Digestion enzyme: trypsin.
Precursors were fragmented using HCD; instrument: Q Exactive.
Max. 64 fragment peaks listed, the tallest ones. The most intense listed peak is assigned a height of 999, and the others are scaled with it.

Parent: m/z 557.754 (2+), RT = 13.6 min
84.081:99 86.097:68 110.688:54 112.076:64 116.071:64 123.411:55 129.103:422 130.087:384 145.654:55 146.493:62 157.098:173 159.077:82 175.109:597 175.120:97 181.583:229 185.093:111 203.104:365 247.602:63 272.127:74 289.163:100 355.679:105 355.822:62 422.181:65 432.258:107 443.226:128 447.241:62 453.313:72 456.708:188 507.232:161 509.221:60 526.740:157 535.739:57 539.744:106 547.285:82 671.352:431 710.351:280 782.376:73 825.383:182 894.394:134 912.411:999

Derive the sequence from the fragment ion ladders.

Precursor m/z = 557.754, charge = 2+, neutral mass = 1113.493 Da.

Stepping through the y ions from the C-terminus, beginning from water plus a proton (19.018):
y 432.258: +413.240 = residues not identified by this step
y 547.285: +115.027 = D
y 710.351: +163.066 = Y
y 825.383: +115.032 = D
y 912.411: +87.028 = S
Delta mass, final y ion to intact peptide (MH+): 202.09 = tentatively A + M, or C + V, or T + T, order unknown

Result: [gap 202.09]SDYD[gap 413.240], incomplete where a mass is shown.

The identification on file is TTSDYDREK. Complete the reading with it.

TT accounts for the 202.09 gap (calc. 202.095).
REK accounts for the 413.240 gap (calc. 413.239).
Whole peptide: calculated 1113.494 Da, measured 1113.493.

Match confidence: very strong, 99%
Marked peaks: [(84.081, "immonium K-NH3"), (129.103, "y1-H2O"), (130.087, "y1-NH3"), (175.109, "a2"), (185.093, "b2-H2O"), (203.104, "b2"), (272.127, "b3-H2O"), (355.679, "y5++"), (432.258, "y3"), (456.708, "y7++"), (507.232, "y8++"), (547.285, "y4"), (710.351, "y5"), (825.383, "y6"), (894.394, "y7-H2O"), (912.411, "y7")]